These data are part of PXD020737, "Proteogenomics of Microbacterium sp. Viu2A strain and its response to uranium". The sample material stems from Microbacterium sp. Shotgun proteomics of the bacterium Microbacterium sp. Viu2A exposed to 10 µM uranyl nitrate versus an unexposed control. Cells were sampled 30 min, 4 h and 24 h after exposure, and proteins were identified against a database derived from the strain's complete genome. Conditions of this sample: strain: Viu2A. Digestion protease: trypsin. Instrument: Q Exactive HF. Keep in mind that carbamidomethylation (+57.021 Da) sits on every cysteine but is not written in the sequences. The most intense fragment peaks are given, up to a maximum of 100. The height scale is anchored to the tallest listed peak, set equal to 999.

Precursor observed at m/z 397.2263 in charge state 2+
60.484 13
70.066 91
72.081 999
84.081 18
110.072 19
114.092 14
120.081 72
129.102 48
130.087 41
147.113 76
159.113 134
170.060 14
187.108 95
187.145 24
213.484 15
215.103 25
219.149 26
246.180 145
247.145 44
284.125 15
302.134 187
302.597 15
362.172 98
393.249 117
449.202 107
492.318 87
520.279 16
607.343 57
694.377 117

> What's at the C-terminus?
It is lysine (K).

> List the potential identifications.
VSDVFVK
Probability: 0.99

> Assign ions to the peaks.
72.08 Imm-V; 84.08 Imm-K-17; 120.08 Imm-F; 129.10 y1-18; 130.09 y1-17; 147.11 y1; 159.11 a2; 187.11 b2; 215.10 internal DV; 219.15 internal VF-28; 246.18 y2; 247.15 internal VF; 284.13 b3-18; 302.13 b3; 362.17 internal DVF; 393.25 y3; 449.20 internal SDVF; 492.32 y4; 607.34 y5; 694.38 y6